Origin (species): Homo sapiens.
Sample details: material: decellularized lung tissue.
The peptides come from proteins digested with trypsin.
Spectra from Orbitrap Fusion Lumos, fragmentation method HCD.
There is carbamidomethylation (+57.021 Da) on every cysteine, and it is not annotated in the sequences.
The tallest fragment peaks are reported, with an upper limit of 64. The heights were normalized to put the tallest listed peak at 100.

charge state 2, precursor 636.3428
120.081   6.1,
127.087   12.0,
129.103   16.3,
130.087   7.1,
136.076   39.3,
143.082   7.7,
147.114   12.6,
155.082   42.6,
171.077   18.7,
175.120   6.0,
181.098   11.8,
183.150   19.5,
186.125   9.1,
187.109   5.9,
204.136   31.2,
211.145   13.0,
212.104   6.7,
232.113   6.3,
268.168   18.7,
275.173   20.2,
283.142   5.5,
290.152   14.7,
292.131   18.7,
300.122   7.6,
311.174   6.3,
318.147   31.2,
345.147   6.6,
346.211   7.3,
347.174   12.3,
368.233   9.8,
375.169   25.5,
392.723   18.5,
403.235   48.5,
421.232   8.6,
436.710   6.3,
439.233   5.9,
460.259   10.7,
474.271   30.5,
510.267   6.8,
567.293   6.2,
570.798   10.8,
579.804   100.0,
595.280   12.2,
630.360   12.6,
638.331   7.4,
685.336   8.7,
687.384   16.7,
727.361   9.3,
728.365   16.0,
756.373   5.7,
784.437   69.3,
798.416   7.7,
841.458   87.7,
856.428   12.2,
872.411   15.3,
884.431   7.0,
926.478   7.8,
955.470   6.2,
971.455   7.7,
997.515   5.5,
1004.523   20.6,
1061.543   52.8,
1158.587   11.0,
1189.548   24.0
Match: LPGYGPGGVAGAAGK (confidence 99%)
Modified residues: none
Molecular formula: C57H90N16O17
Monoisotopic mass: 1270.6670 Da
Mass error: +3.2 ppm
Share of listed intensity explained: 74%
Stretches of unproven order: G8-V9
Interpreted peaks:
- 579.804: y14++
- 841.458: y11
- 784.437: y10
- 1061.543: y13
- 403.235: y5
- 155.082: PG internal
- 136.076: imm. Y
- 318.147: PGY internal
- 204.136: y2
- 474.271: y6
- 375.169: PGYG internal
- 1004.523: y12
- 275.173: y3
- 183.150: a2
- 268.168: b3
- 392.723: y10++
- 687.384: y9
- 129.103: y1-H2O
- 211.145: b2
- 630.360: y8
- 147.114: y1
- 127.087: PG-CO internal
- 1158.587: y14
- 186.125: y2-H2O
- 421.232: y11++
- 926.478: b11
- 798.416: b9
- 143.082: AA internal
- 346.211: y4
- 130.087: y1-NH3
- 212.104: GPG internal
- 311.174: PGGV internal
- 567.293: b6-H2O
- 439.233: PGGVAG internal
- 187.109: y2-NH3
- 997.515: b12